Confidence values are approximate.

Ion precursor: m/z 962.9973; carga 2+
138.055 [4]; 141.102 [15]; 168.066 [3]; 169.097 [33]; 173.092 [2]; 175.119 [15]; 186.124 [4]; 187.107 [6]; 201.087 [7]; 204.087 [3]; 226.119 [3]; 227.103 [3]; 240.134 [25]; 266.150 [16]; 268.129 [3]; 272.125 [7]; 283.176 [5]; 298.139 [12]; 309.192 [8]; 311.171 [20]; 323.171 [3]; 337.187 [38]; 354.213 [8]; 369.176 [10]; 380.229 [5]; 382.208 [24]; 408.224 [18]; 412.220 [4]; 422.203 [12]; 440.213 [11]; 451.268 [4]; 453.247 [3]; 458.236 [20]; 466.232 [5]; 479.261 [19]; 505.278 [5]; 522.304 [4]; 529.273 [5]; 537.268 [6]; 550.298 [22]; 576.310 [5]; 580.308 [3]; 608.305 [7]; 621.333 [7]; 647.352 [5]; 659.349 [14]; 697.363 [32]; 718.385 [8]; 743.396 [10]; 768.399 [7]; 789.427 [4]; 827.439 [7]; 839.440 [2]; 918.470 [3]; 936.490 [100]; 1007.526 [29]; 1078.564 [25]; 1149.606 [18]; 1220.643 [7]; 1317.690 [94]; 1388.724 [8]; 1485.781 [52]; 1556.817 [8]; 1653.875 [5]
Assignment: EAAPAPAPAAAAPAAPAAPADR, probability 99%
Monoisotopic mass: 1923.9803 Da | Error: -0.1 ppm | Cleavages seen: 17 of 21 | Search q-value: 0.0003 | Observed mass: 1923.980 Da
Matched peaks:
138.055 [4] "?"; 141.102 [15] "int AP-CO"; 168.066 [3] "?"; 169.097 [33] "int AP"; 173.092 [2] "a2"; 175.119 [15] "y1"; 186.124 [4] "?"; 187.107 [6] "?"; 201.087 [7] "b2"; 204.087 [3] "?"; 226.119 [3] "?"; 227.103 [3] "?"; 240.134 [25] "int AAP"; 266.150 [16] "int PAP"; 268.129 [3] "?"; 272.125 [7] "b3"; 283.176 [5] "?"; 298.139 [12] "?"; 309.192 [8] "?"; 311.171 [20] "int AAPA"; 323.171 [3] "?"; 337.187 [38] "int APAP"; 354.213 [8] "?"; 369.176 [10] "b4"; 380.229 [5] "?"; 382.208 [24] "int PAAAA"; 408.224 [18] "int PAPAA"; 412.220 [4] "a5"; 422.203 [12] "b5-H2O"; 440.213 [11] "b5"; 451.268 [4] "?"; 453.247 [3] "?"; 458.236 [20] "y4"; 466.232 [5] "?"; 479.261 [19] "int PAPAAA"; 505.278 [5] "int PAPAPA"; 522.304 [4] "?"; 529.273 [5] "y5"; 537.268 [6] "b6"; 550.298 [22] "?"; 576.310 [5] "?"; 580.308 [3] "a7"; 608.305 [7] "b7"; 621.333 [7] "?"; 647.352 [5] "?"; 659.349 [14] "y15++"; 697.363 [32] "y7"; 718.385 [8] "?"; 743.396 [10] "y17++"; 768.399 [7] "y8"; 789.427 [4] "?"; 827.439 [7] "y19++"; 839.440 [2] "y9"; 918.470 [3] "b11"; 936.490 [100] "y10"; 1007.526 [29] "y11"; 1078.564 [25] "y12"; 1149.606 [18] "y13"; 1220.643 [7] "y14"; 1317.690 [94] "y15"; 1388.724 [8] "y16"; 1485.781 [52] "y17"; 1556.817 [8] "y18"; 1653.875 [5] "y19"

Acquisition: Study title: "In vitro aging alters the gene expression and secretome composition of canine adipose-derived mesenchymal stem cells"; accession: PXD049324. Taxon: Canis lupus familiaris. Sample conditions: strain: adipose-derived mesenchymal stem cells; material: secretome (conditioned culture medium); health: healthy donor; medium: serum-free DMEM low glucose, 48 h; extract: TCA/deoxycholate protein precipitation, trypsin digest. Peptides were generated by digestion with trypsin. For these measurements the instrument was Q Exactive Plus.